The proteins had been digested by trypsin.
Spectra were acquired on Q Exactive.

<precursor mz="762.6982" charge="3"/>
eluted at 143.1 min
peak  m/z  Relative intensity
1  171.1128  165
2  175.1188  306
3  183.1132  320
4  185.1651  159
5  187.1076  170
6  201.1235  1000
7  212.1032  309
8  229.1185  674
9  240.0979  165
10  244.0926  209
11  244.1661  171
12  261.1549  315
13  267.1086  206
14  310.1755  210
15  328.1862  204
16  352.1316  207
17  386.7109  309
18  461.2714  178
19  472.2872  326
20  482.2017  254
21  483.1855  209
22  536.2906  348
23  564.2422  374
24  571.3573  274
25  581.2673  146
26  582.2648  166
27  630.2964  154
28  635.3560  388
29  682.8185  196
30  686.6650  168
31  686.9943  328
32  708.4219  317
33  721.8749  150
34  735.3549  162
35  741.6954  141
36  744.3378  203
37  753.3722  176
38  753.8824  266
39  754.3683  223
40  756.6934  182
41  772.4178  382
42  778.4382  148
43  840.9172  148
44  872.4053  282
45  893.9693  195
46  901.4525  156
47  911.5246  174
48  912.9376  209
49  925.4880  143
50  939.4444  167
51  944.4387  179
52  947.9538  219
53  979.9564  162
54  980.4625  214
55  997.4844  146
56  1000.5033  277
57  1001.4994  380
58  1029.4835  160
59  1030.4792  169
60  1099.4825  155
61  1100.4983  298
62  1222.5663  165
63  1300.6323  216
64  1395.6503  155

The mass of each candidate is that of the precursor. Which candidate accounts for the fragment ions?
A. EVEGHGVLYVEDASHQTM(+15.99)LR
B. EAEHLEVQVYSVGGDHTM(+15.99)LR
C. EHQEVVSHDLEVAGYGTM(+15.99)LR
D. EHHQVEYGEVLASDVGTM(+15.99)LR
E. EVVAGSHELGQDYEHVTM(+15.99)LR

Which one? E, EVVAGSHELGQDYEHVTM(+15.99)LR. A count of matched b and y ions gives 4 for A, 3 for B, 3 for C, 3 for D and 14 for E.

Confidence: 99%
Peak identities:
201.1235 → a2
229.1185 → b2
635.3560 → y5
772.4178 → y6
536.2906 → y4
686.9943 → y18+++ isotope
472.2872 → y4-CH4SO
386.7109 → y6++
175.1188 → y1
872.4053 → y14++
571.3573 → y5-CH4SO
947.9538 → y17-CH4SO++
1300.6323 → y11-CH4SO
980.4625 → y17++ isotope
310.1755 → b3-H2O
328.1862 → b3
682.8185 → y11++
756.6934 → precursor-H2O+++
944.4387 → y16++
686.6650 → y18+++
1222.5663 → b12
979.9564 → y17++
1029.4835 → y18++
901.4525 → y7
581.2673 → y9-H2O++
997.4844 → y18-CH4SO++